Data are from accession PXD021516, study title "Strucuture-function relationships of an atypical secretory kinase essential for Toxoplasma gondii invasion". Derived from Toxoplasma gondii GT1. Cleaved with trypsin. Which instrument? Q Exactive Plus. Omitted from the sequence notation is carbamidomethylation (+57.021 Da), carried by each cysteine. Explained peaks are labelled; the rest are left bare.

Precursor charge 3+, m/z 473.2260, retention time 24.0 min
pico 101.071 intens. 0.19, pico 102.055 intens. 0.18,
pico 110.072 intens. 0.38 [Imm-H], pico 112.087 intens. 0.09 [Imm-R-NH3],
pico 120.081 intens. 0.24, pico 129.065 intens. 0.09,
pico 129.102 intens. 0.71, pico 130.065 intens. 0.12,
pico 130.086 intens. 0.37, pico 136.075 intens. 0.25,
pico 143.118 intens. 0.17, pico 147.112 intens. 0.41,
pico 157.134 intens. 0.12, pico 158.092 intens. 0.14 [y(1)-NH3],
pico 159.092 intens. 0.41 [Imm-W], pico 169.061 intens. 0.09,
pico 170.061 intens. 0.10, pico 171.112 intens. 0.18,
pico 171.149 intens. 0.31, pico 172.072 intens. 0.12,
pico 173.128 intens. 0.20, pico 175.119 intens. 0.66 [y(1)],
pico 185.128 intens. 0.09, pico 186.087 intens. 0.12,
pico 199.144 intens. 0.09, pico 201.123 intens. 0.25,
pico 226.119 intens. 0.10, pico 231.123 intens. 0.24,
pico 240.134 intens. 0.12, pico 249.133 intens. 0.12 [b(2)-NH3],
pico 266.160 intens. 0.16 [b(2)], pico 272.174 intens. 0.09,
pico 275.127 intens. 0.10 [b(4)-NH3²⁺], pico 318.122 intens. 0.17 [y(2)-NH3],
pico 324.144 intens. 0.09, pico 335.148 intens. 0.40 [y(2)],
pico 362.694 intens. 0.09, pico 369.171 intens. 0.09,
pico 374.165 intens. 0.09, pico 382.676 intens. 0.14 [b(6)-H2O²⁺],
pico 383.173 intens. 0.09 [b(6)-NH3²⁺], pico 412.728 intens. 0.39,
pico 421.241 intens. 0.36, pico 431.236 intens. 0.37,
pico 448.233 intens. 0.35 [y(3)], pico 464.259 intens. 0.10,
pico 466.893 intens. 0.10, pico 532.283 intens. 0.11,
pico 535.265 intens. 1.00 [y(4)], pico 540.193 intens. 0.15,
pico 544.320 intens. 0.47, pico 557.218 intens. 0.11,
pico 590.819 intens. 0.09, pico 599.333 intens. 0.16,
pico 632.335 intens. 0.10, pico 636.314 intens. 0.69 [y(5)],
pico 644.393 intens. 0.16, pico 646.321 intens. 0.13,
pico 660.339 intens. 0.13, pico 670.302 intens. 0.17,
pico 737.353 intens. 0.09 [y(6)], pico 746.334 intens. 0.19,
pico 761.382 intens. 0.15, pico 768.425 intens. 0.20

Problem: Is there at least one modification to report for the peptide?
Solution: No modifications to list.

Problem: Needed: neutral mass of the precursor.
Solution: 1416.656 Da. Working: subtract the proton mass 1.00728 from the m/z, then multiply by 3.

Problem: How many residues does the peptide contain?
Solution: The peptide has 11 residues.

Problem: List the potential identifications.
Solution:
  KHWNDTTSICR - 99%

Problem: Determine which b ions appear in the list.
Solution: b2.

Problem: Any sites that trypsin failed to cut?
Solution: The enzyme failed to cut after K1, giving a count of 1.

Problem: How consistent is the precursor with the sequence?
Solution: theoretical_mz=473.2262; error=-0.5 ppm.